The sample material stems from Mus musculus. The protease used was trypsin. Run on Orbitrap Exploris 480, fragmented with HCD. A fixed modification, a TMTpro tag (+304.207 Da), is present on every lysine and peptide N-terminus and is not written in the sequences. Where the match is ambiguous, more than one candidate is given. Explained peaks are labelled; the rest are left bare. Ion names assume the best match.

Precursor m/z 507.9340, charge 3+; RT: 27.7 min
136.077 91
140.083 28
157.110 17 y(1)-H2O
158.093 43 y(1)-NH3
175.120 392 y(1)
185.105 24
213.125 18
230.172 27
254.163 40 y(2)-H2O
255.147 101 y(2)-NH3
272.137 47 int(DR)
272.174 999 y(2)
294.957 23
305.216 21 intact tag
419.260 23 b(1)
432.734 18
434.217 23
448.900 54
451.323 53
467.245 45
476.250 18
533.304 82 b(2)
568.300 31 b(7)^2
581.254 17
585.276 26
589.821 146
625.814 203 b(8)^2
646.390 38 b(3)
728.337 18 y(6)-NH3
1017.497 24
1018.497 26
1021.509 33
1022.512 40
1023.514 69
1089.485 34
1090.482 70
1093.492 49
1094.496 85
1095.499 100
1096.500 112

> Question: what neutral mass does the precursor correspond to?
Result 1520.780 Da; calc: (m/z − 1.00728) × 3.

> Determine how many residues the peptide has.
Length: 10 residues.

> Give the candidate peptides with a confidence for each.
NNLMSDRDPR
Confidence in the match: secure, 99%
Alternatives: nothing close

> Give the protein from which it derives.
Protein ELYS (Ahctf1, Q8CJF7), residues 976 to 985.

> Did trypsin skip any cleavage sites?
1 in total, after R7.